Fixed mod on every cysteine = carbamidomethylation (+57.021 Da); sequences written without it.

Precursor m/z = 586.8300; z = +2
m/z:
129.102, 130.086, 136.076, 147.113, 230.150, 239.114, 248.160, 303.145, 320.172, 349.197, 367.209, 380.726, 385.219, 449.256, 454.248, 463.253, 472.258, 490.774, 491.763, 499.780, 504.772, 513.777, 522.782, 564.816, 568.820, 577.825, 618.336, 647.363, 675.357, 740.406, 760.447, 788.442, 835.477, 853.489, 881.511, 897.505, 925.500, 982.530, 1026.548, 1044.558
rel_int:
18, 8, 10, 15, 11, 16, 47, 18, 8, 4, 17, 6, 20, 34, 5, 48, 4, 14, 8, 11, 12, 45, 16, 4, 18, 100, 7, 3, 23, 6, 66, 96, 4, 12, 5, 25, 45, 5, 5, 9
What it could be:
#1 YRIGQGIHTK - 0.99
Mods: none
Elemental formula: C52H85N17O14
Theoretical neutral mass: 1171.6462 Da
Precursor mass error: -0.6 ppm
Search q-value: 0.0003
From protein: 60S ribosomal protein L3 (LOC113506956, A0A7E5WYP5)
Peaks accounted for:
m/z 147.11: y1
m/z 248.16: y2
m/z 385.22: y3
m/z 740.41: y7
m/z 853.49: y8
m/z 320.17: b2
m/z 618.34: b5
m/z 675.36: b6
m/z 788.44: b7
m/z 925.50: b8
m/z 463.25: b8(2+)
m/z 1026.55: b9
m/z 513.78: b9(2+)
m/z 129.10: y1-H2O
m/z 130.09: y1-NH3
m/z 230.15: y2-H2O
m/z 367.21: y3-H2O
m/z 835.48: y8-H2O
m/z 303.15: b2-NH3
m/z 454.25: b8-H2O(2+)
m/z 504.77: b9-H2O(2+)
m/z 647.36: a6
m/z 760.45: a7
m/z 897.51: a8
m/z 577.83: precursor-H2O(2+)
m/z 239.11: internal HT
m/z 136.08: imm Y

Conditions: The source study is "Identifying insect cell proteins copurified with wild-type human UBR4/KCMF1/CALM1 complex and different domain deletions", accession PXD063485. The biological source of the sample is Trichoplusia ni. Sample details: strain: High Five cells; material: purified recombinant human UBR4/KCMF1/CALM1 complex with copurified insect proteins; extract: HisTrap affinity and size-exclusion purification. The digest was prepared with trypsin. Precursors were fragmented using HCD; instrument: Orbitrap Exploris 480.